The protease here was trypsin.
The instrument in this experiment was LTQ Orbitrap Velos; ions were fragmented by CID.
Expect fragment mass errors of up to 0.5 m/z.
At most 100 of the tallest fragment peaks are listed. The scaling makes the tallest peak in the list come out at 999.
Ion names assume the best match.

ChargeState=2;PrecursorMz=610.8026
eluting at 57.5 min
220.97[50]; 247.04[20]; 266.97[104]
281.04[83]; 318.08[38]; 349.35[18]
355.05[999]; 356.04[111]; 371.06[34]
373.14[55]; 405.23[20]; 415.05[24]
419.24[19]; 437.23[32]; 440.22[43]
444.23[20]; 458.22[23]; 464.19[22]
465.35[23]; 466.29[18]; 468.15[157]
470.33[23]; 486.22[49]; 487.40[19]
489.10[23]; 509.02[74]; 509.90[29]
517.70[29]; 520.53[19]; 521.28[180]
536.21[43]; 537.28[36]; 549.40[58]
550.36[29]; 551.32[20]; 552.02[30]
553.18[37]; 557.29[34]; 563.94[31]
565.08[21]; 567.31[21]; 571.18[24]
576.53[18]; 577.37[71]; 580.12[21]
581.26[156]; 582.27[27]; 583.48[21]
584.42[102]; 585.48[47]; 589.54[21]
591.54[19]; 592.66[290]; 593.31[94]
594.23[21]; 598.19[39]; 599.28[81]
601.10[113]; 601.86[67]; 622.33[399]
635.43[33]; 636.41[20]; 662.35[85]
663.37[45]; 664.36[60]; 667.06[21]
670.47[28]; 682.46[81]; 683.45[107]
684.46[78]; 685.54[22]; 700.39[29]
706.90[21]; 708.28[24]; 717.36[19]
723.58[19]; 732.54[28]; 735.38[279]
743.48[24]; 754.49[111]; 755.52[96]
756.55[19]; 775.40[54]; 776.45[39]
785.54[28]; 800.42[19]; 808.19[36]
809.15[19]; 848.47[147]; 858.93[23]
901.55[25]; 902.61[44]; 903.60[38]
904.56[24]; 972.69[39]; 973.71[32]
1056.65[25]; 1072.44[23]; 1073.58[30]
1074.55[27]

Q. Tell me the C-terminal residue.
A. Lysine, i.e. K.

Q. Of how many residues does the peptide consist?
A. 11 residues long.

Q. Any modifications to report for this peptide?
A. No modifications to list.

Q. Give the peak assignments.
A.
m/z 355.05: b3-H2O
m/z 622.33: y6
m/z 735.38: y7
m/z 521.28: y5
m/z 468.15: b4-H2O
m/z 581.26: b5-H2O
m/z 848.47: y8
m/z 356.04: b3-H2O isotope
m/z 682.46: b6-H2O
m/z 599.28: b5
m/z 373.14: b3
m/z 486.22: b4
m/z 1073.58: y10-H2O
m/z 700.39: b6
m/z 582.27: b5-H2O isotope
m/z 458.22: a4
m/z 464.19: y4
m/z 487.40: b4 isotope
m/z 717.36: y7-H2O

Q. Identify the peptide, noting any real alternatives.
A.
- EGWLLTGDMAK: 0.99

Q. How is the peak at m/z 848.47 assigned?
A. The ion observed at m/z 848.47 is y8. It represents the last 8 residues (LLTGDMAK), charge 1+.

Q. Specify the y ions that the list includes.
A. y4, y5, y6, y7 and y8.

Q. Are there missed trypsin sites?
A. Zero missed sites.